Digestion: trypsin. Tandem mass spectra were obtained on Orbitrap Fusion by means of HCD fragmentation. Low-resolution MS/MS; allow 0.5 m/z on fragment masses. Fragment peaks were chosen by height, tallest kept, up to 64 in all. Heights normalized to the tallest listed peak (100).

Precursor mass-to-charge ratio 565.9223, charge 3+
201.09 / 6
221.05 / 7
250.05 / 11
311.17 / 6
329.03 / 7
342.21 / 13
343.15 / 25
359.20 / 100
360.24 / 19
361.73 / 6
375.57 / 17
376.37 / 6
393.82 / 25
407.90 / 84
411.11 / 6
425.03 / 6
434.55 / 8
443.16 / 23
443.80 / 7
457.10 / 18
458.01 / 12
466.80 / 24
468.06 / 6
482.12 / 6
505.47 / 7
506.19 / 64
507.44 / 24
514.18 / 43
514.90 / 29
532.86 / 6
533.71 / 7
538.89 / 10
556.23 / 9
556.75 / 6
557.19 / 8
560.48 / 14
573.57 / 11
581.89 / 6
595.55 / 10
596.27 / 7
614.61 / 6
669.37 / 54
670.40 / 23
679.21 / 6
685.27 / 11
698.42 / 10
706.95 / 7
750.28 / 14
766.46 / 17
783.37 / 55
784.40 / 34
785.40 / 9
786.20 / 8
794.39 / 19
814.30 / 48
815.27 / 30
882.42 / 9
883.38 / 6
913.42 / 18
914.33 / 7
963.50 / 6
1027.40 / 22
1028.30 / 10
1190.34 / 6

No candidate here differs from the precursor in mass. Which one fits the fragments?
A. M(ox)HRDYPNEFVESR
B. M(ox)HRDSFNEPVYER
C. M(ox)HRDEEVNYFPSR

C, i.e. M(ox)HRDEEVNYFPSR.

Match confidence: 99%
Fragment matches: {"y3": 359.20, "b6^2": 407.90, "y4 or y8^2": 506.19, "y6": 783.37, "y5": 669.37, "b6": 814.30, "b8^2": 514.18, "y6 iso1": 784.40, "b6 iso1": 815.27, "b5^2 or b8^3": 343.15, "y5 iso1": 670.40, "b8": 1027.40, "y3 iso1": 360.24, "b7^2": 457.10, "b7": 913.42, "y3-NH3": 342.21, "b5": 685.27, "b8 iso1": 1028.30, "b9^2": 595.55, "b4": 556.23, "y7": 882.42, "b7 iso1": 914.33, "b3^2": 221.05, "y7 iso1": 883.38, "b9": 1190.34}